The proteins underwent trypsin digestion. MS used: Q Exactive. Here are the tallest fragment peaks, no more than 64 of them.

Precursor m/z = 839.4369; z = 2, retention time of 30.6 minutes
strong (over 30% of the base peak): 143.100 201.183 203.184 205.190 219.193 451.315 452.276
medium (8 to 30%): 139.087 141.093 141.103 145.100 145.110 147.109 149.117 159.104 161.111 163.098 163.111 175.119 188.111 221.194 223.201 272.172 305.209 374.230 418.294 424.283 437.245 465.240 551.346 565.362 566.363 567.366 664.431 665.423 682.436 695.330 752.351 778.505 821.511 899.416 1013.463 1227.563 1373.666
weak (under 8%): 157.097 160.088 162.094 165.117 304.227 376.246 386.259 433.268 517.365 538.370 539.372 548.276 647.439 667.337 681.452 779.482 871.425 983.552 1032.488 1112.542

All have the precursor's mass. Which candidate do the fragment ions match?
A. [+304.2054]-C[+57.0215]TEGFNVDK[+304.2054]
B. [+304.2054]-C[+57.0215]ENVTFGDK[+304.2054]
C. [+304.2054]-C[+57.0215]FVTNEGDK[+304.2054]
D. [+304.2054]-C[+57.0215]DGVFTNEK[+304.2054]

A; [+304.2054]-C[+57.0215]TEGFNVDK[+304.2054].

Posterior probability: 99%
Explained peaks: 451.315: y1+, 305.209: whole tag, 465.240: b1+, 1013.463: b6+, 695.330: b3+, 1227.563: b8+, 752.351: b4+, 899.416: b5+, 665.423: y3+, 437.245: a1+, 1112.542: b7+, 983.552: y6+, 871.425: a5+, 548.276: b2-H2O+, 667.337: a3+